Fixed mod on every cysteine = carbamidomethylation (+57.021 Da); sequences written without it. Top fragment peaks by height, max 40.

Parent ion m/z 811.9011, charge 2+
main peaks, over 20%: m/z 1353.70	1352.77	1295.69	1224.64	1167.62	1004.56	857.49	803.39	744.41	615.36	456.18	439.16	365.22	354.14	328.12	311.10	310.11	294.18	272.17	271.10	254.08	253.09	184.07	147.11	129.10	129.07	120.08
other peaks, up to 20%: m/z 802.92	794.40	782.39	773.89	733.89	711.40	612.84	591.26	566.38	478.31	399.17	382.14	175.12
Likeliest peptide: (ac)-NNGAGYFLEHLAFK, high
Mods: acetylation on the N-terminus; Elemental formula: C76H107N19O21; Calculated mass: 1621.7889 Da; Explained intensity: 72%; Cleavages seen: 12 of 13; Protein match: Cytochrome b-c1 complex subunit 1, mitochondrial (UQCRC1, P31930); Measured neutral mass: 1621.788 Da; Order not fixed by the main ion series: N1-N2
Matched peaks: 1224.64: y10, 1004.56: y8, 328.12: b3, 271.10: b2, 129.07: a1, 294.18: y2, 744.41: y6, 803.39: precursor-NH3++, 857.49: y7, 253.09: b2-H2O, 439.16: b5-NH3, 147.11: y1, 1295.69: y11, 1167.62: y9, 615.36: y5, 254.08: b2-NH3, 365.22: y3, 311.10: b3-NH3, 120.08: Imm-F, 310.11: b3-H2O, 456.18: b5, 129.10: y1-H2O, 478.31: y4, 399.17: b4, 382.14: b4-NH3

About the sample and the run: Sample organism: Homo sapiens. Enzyme used for proteolysis: trypsin. Note that fragmentation was by HCD.